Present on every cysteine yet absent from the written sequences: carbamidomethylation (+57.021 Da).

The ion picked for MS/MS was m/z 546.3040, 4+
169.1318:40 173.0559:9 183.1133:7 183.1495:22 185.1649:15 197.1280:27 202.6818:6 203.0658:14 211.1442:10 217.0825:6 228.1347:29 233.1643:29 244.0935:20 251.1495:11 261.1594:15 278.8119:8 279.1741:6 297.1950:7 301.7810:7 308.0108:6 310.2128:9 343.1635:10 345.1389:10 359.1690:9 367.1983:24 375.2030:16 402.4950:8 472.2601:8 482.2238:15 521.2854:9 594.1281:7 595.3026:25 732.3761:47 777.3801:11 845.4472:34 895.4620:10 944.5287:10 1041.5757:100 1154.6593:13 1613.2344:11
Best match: FLNPITDGAVLPVLHLN[+0.9840]GYK (0.99)
Formula: C103H160N24O28
Monoisotopic mass: 2181.1834 Da
Share of listed intensity explained: 81%
Bond coverage: 11 of 19
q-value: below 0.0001
Taxon: Sordaria macrospora
Measured neutral mass: 2181.187 Da
Interpreted peaks: 367.1983 [y3] | 482.2238 [y4] | 595.3026 [y5] | 732.3761 [y6] | 845.4472 [y7] | 944.5287 [y8] | 1041.5757 [y9] | 521.2854 [y9++] | 1154.6593 [y10] | 261.1594 [b2] | 375.2030 [b3] | 472.2601 [b4] | 233.1643 [a2] | 169.1318 [internal PV-CO] | 173.0559 [internal DG] | 183.1495 [internal PI-CO] | 197.1280 [internal PV] | 211.1442 [internal PI] | 217.0825 [internal TD] | 228.1347 [internal LN] | 244.0935 [internal DGA] | 251.1495 [internal LH] | 310.2128 [internal VLP] | 343.1635 [internal DGAV] | 345.1389 [internal TDGA]

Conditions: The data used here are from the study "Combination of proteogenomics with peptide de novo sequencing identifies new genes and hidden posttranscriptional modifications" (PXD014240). Sample: Sordaria macrospora. Recorded for this sample: strain: R19027 (wild type); genotype: wild type; genome: PRJNA391581; material: mycelium; time: 7 days; medium: BMM liquid medium; method: trypsin digestion, pH 8. Proteolytic enzyme: trypsin.